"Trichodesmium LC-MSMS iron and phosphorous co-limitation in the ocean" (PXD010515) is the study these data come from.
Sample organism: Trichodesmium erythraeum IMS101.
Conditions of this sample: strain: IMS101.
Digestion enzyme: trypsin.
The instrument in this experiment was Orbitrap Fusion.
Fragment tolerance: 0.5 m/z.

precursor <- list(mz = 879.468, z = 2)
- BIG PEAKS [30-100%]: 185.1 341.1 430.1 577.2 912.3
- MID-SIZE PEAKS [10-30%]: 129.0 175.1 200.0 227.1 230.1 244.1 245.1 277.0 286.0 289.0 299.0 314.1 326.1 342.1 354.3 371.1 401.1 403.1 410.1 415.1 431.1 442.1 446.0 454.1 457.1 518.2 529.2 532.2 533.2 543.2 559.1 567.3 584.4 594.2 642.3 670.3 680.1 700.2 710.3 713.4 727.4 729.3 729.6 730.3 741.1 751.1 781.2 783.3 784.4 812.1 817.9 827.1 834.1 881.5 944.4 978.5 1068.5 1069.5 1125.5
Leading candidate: LGMGAFLGVAQGSDLPPK - secure
Molecular formula: C79H128N20O23S
Matched intensity: 30%
Cleavages seen: 8 of 17
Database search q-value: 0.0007
Taxon: Trichodesmium erythraeum
Measured neutral mass: 1756.921 Da
Stretches of unproven order: L1-A5, G8-V9, A10-Q11, G12-D14, P17-K18
Interpreted peaks: 129.0 = y1-H2O; 227.1 = y2-NH3; 244.1 = y2; 341.1 = y3; 430.1 = b5; 454.1 = y4; 559.1 = b6-H2O; 577.2 = b6; 713.4 = y7; 729.3 = b8-H2O; 912.3 = y9; 1068.5 = y11; 1069.5 = y11 13C